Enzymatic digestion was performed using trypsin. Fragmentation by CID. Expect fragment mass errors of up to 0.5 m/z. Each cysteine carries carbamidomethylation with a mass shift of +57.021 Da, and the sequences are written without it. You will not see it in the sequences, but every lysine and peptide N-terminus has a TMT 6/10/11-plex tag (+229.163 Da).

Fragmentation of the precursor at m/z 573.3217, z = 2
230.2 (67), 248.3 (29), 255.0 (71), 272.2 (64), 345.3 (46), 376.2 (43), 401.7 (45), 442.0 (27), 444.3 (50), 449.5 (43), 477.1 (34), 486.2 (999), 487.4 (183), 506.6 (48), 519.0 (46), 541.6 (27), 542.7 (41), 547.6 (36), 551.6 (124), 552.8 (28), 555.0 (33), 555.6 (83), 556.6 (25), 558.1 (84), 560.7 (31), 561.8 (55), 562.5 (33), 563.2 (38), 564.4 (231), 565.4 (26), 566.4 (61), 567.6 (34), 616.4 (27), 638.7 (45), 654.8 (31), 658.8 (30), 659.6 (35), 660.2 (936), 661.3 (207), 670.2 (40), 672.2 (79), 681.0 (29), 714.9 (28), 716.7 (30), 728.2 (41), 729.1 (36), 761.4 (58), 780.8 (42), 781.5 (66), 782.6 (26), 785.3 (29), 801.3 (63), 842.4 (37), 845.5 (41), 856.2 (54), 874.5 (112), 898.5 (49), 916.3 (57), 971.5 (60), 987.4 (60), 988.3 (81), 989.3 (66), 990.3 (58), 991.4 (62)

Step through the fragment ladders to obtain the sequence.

Precursor m/z 573.3217, charge 2+, neutral mass 1144.629 Da.

Take a proton (1.007) as the start and read the b series from the N-terminus:
b1 345.3: +344.3 = D with the terminal +229.16
b2 444.3: +99.0 = V
b4 660.2: +215.9 = maybe D + T, or E + S; order not shown
b5 761.4: +101.2 = T
b6 874.5: +113.1 = L/I
b7 971.5: +97.0 = P
From the last b ion to the whole peptide (MH+ - H2O): 156.1 = R

Combined: DV<gap 215.9>TLPR. These steps give only the mass of each gap. L = Leu or Ile.

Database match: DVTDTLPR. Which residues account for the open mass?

215.9 Da is TD, whose residues add up to 216.075.
Total: 1144.629 Da calculated, 1144.629 Da from the precursor.

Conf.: probable, 90%
Peak annotations:
* 486.2 = y4
* 660.2 = b4
* 564.4 = p-H2O++
* 661.3 = b4 iso1
* 874.5 = b6
* 272.2 = y2
* 971.5 = b7
* 761.4 = b5
* 444.3 = b2
* 345.3 = b1